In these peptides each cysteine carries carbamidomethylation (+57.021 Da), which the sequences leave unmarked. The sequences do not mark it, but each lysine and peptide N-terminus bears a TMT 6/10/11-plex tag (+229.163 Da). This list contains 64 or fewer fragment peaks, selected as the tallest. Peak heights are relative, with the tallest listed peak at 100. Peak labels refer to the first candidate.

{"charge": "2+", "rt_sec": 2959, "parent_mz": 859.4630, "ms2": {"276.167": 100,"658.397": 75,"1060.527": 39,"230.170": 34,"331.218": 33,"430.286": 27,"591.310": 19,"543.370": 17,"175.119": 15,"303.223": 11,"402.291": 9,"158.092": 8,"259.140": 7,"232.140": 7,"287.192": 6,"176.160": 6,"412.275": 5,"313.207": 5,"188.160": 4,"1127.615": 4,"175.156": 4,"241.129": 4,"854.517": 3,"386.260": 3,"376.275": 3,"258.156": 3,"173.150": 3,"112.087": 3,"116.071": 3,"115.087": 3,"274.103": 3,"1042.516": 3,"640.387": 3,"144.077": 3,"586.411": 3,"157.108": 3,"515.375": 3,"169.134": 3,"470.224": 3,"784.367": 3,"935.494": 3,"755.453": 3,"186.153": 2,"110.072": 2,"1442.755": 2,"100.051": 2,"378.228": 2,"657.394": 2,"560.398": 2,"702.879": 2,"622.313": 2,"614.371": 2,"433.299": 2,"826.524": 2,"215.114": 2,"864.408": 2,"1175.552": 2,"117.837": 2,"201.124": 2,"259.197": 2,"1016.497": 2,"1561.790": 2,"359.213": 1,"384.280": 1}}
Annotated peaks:
immonium R-NH3 112.087
y(1)-H2O 157.108
y(1)-NH3 158.092
y(1) 175.119
VT internal 201.124
cleaved tag 230.170
y(2)-H2O 258.156
y(2)-NH3 259.140
TGD internal 274.103
y(2) 276.167
a(1) 303.223
b(1) 331.218
a(2) 402.291
b(2)-H2O 412.275
b(2) 430.286
PVTGD internal 470.224
a(3) 515.375
b(3) 543.370
y(5) 591.310
b(4)-H2O 640.387
b(4) 658.397
b(5) 755.453
a(6) 826.524
b(6) 854.517
y(8) 864.408
y(10)-H2O 1042.516
y(10) 1060.527
b(9) 1127.615
y(11) 1175.552
b(12) 1442.755
Match: TVLDPVTGDLSDTR
Conf.: confident, 99%
Close rivals: n/a
Molecular formula: C70[13C]4H125N18[15N]O27
Precursor mass error: +1.0 ppm
Observed mass: 1716.911 Da
Order not fixed by the main ion series: T7-D9, L10-D12

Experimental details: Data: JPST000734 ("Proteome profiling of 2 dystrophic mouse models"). Material from Mus musculus was analysed. The sample: strain: C57BL/6 background; material: tibialis anterior muscle; health: mixed: healthy and Duchenne muscular dystrophy models; multiplexed genotypes: wild type, mdx, mdx52 (3 mice each); fraction: IEF fraction 07. The digest was prepared with trypsin. The peptide ions were fragmented by HCD; the mass spectrometer was Q Exactive.